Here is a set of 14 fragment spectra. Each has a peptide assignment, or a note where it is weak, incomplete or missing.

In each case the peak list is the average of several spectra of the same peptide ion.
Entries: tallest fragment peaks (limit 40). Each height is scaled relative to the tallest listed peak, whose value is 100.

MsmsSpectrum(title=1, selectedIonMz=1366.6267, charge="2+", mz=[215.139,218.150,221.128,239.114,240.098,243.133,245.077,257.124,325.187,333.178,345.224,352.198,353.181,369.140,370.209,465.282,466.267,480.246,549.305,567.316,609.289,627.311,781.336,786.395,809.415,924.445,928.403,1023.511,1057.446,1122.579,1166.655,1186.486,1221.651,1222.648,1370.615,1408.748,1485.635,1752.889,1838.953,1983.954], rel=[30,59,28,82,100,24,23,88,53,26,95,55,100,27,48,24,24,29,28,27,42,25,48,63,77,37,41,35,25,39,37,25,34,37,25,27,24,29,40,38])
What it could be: {"QQILTEEQ(+0.98)YLDALEEFGDEFDAK": "99%"}
Ion assignments: 218.150 y2+, 333.178 y3+, 480.246 y4+, 609.289 y5+, 781.336 y7+, 928.403 y8+, 1057.446 y9+, 1186.486 y10+, 1370.615 y12+, 1485.635 y13+, 257.124 b2+, 370.209 b3+, 239.114 b2-H2O+, 240.098 b2-NH3+, 352.198 b3-H2O+, 353.181 b3-NH3+, 465.282 b4-H2O+, 466.267 b4-NH3+, 567.316 b5-NH3+, 215.139 internal LT, 243.133 internal LE, 245.077 internal DE

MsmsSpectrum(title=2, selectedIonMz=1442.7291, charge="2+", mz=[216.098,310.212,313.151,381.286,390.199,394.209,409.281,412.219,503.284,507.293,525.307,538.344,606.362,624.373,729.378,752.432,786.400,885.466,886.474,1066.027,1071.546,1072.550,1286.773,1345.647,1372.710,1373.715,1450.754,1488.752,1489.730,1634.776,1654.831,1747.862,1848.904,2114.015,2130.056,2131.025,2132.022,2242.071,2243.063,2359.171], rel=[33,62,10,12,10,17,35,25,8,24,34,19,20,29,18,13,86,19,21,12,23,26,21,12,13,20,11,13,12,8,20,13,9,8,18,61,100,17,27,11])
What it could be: {"SQPVLVQPGQTGAMNSTLW(+3.99)VGPEIQDK": "90%"}
Ion assignments: 390.199 y3+, 503.284 y4+, 729.378 y6+, 786.400 y7+, 885.466 y8+, 216.098 b2+, 313.151 b3+, 412.219 b4+, 525.307 b5+, 624.373 b6+, 752.432 b7+, 2243.063 y21-H2O+, 394.209 b4-H2O+, 507.293 b5-H2O+, 606.362 b6-H2O+, 310.212 internal PVL, 409.281 internal PVLV, 886.474 y8+ isotope

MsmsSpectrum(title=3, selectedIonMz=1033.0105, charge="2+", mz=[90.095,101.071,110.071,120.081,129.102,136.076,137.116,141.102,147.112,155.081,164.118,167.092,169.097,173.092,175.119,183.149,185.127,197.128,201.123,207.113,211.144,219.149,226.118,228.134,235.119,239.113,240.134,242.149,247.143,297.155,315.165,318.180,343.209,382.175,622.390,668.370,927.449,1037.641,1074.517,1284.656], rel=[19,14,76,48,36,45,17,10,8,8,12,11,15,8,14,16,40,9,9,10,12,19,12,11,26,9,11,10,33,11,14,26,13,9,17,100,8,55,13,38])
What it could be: {"VFAYATHPIFSGNAAN(+0.98)NLR(+0.98)": "20%", "VFAYATHPIFSGN(+0.98)AANNLR(+0.98)": "10%", "VFAYATHPIFSGN(+0.98)AAN(+0.98)NLR": "10%", "VFAYATHPIFSGNAANN(+0.98)LR(+0.98)": "5%", "something else": "55%"}
Ion assignments under the best match: 247.143 b2+, 318.180 b3+, 219.149 a2+, 382.175 internal FAY, 110.071 immonium H, 120.081 immonium F, 136.076 immonium Y

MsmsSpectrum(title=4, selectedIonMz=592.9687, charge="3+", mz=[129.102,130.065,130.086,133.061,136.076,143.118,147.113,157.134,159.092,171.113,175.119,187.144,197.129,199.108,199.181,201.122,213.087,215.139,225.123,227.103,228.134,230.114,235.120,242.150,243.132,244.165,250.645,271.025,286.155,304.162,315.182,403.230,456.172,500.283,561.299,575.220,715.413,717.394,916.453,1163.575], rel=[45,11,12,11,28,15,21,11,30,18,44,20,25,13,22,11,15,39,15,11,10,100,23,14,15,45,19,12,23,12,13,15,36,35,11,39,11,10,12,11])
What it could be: {"(+58.01)-ALGWKPQETFESGIR": "90%"}
Ion assignments: 175.119 y1+, 561.299 y5+, 1163.575 y10+, 243.132 b2+, 225.123 b2-H2O+, 215.139 a2+, 159.092 immonium W

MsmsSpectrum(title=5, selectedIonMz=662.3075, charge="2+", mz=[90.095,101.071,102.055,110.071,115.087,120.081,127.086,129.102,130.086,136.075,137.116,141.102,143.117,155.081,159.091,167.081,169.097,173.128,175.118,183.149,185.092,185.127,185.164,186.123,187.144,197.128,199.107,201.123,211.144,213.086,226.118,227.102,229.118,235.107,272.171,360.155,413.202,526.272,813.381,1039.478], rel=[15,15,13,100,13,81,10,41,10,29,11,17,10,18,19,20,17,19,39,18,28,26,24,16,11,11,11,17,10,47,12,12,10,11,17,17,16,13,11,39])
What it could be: {"FHPEASEHVDR": "90%"}
Ion assignments: 175.118 y1+, 526.272 y4+, 813.381 y7+, 1039.478 y9+, 102.055 immonium E, 110.071 immonium H, 120.081 immonium F

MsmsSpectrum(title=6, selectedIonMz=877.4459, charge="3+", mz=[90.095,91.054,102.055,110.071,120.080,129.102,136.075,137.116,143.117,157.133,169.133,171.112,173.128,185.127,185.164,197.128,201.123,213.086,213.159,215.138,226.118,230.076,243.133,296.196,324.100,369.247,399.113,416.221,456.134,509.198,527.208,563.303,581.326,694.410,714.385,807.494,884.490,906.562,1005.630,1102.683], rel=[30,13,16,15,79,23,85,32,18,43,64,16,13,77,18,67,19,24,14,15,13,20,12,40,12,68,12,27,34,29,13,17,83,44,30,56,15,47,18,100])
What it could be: {"ALEDMGFYC(+57.02)VDNLPVVLLPDLAR(+10.01)": "90%"}
Ion assignments: 369.247 y3+, 581.326 y5+, 694.410 y6+, 807.494 y7+, 906.562 y8+, 1005.630 y9+, 1102.683 y10+, 185.127 b2+, 157.133 a2+, 169.133 internal PV-CO, 185.164 internal VL-CO, 197.128 internal PV, 213.086 internal PD, 213.159 internal VL, 215.138 internal LE-CO, 230.076 internal DN, 243.133 internal LE, 296.196 internal PVV, 324.100 internal YC(+57.02), 102.055 immonium E, 120.080 immonium F, 136.075 immonium Y

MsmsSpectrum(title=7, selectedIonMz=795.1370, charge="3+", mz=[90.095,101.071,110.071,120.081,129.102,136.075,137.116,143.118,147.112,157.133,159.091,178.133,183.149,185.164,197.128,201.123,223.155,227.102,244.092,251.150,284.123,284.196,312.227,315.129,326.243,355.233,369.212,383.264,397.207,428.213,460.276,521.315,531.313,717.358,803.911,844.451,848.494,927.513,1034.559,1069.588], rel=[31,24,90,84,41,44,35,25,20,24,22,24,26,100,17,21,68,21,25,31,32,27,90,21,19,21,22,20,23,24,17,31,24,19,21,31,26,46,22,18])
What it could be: {"K(+8.01)AGCSSIK(+8.01)VLVLVAAPEGIAALEK": "60%", "something else": "40%"}
Ion assignments: 147.112 y1+, 460.276 y4+, 531.313 y5+, 927.513 y9+, 1069.588 y11+, 129.102 y1-H2O+

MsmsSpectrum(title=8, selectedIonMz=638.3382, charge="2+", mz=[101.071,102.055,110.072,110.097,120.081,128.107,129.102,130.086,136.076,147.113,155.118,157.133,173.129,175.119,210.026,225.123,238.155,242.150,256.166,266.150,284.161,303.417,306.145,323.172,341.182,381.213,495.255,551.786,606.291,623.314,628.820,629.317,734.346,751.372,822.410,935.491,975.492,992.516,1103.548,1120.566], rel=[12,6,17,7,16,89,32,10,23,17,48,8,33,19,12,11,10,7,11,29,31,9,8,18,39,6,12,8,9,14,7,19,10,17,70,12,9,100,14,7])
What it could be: {"(+42.01)-LQGIAQQNSFK": "99%"}
Ion assignments: 147.113 y1+, 381.213 y3+, 495.255 y4+, 623.314 y5+, 751.372 y6+, 822.410 y7+, 935.491 y8+, 992.516 y9+, 1120.566 y10+, 284.161 b2+, 341.182 b3+, 129.102 y1-H2O+, 130.086 y1-NH3+, 606.291 y5-NH3+, 734.346 y6-NH3+, 975.492 y9-NH3+, 1103.548 y10-NH3+, 551.786 y10-H2O++, 266.150 b2-H2O+, 323.172 b3-H2O+, 128.107 a1+, 256.166 a2+, 242.150 internal GIA, 101.071 immonium Q, 120.081 immonium F

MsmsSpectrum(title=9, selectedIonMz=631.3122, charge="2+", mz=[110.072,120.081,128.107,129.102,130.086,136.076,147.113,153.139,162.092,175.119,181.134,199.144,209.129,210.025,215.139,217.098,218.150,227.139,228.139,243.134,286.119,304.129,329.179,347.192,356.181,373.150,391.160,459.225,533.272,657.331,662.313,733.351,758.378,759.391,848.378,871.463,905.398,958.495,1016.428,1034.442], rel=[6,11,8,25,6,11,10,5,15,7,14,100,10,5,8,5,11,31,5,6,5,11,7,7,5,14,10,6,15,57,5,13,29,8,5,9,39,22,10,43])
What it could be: {"(+42.01)-FNSLTPEQQR": "99%"}
Ion assignments: 175.119 y1+, 657.331 y5+, 758.378 y6+, 871.463 y7+, 958.495 y8+, 304.129 b2+, 391.160 b3+, 286.119 b2-H2O+, 373.150 b3-H2O+, 162.092 a1+, 120.081 immonium F, 759.391 y6+ isotope

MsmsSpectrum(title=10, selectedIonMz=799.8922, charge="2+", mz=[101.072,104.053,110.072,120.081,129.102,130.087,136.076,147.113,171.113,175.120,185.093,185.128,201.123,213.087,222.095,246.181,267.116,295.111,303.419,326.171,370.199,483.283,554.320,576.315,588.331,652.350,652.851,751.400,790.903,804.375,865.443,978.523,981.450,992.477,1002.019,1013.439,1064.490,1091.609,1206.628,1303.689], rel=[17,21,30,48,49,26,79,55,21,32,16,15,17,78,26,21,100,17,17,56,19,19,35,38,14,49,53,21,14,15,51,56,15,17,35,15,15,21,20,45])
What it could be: {"MYPDILN(+0.98)YDQVVK": "90%"}
Ion assignments: 147.113 y1+, 246.181 y2+, 588.331 y5+, 751.400 y6+, 295.111 b2+, 129.102 y1-H2O+, 130.087 y1-NH3+, 267.116 a2+, 326.171 internal PDI, 101.072 immonium Q, 104.053 immonium M, 136.076 immonium Y

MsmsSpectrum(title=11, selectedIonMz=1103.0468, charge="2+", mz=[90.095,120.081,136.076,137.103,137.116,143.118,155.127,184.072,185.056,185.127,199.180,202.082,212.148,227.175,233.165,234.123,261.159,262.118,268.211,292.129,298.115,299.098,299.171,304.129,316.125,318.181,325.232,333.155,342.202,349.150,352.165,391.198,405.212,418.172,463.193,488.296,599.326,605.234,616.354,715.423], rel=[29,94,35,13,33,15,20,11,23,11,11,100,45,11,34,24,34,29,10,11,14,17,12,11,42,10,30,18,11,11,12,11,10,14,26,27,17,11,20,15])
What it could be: {"NSNFF(+0.98)GLVDGLNFAVQYLGK(+0.98)": "60%", "something else": "40%"}
Ion assignments: 202.082 b2+, 316.125 b3+, 463.193 b4+, 184.072 b2-H2O+, 185.056 b2-NH3+, 298.115 b3-H2O+, 299.098 b3-NH3+, 299.171 internal AVQ, 318.181 internal FAV, 333.155 internal NFA, 349.150 internal SNF, 391.198 internal VQY, 405.212 internal QYL, 120.081 immonium F, 136.076 immonium Y

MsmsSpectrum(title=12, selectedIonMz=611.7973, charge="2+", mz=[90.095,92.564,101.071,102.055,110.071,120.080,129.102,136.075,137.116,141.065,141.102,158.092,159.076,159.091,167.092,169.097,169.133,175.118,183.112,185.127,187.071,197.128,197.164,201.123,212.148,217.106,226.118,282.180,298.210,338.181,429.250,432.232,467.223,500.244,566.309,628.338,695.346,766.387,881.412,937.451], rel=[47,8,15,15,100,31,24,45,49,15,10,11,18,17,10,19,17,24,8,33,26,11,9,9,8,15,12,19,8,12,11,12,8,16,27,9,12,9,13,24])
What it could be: {"GEVGNAEHMLR(+10.01)": "99%"}
Ion assignments: 185.127 y1+, 298.210 y2+, 429.250 y3+, 566.309 y4+, 695.346 y5+, 766.387 y6+, 937.451 y8+, 187.071 b2+, 159.076 a2+, 102.055 immonium E, 110.071 immonium H

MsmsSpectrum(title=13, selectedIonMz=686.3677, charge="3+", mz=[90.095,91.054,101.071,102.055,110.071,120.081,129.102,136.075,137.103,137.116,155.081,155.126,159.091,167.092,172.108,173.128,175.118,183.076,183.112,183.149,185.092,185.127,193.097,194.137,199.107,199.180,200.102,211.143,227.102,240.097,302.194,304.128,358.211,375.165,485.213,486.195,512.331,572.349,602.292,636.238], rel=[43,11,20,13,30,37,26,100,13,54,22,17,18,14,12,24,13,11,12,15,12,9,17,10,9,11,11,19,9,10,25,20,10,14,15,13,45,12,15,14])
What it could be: {"QAGYTVVTTSSEQGK(+8.01)PLFK(+8.01)": "60%", "something else": "40%"}
Ion assignments: 155.126 y1+, 302.194 y2+, 512.331 y4+, 200.102 b2+, 137.116 y1-H2O+, 183.076 b2-NH3+, 240.097 b3-NH3+, 602.292 b6-H2O+, 101.071 a1+, 172.108 a2+, 358.211 internal PLF, 102.055 immonium E, 120.081 immonium F, 136.075 immonium Y

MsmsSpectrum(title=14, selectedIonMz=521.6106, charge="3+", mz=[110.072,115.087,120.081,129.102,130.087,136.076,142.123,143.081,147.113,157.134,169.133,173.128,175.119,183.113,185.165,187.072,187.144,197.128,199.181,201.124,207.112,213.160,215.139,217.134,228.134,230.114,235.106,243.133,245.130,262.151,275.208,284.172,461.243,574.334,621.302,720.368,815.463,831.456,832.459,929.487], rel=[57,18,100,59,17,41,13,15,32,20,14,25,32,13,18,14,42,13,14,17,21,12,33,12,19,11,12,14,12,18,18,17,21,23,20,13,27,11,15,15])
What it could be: {"TVINFDN(+0.98)AIIAAGSR": "50%", "TVIN(+0.98)FDNAIIAAGSR": "40%"}
Ion assignments under the best match: 175.119 y1+, 262.151 y2+, 461.243 y5+, 574.334 y6+, 201.124 b2+, 183.113 b2-H2O+, 173.128 a2+, 120.081 immonium F

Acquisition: Species: Escherichia coli. Fragmentation | HCD.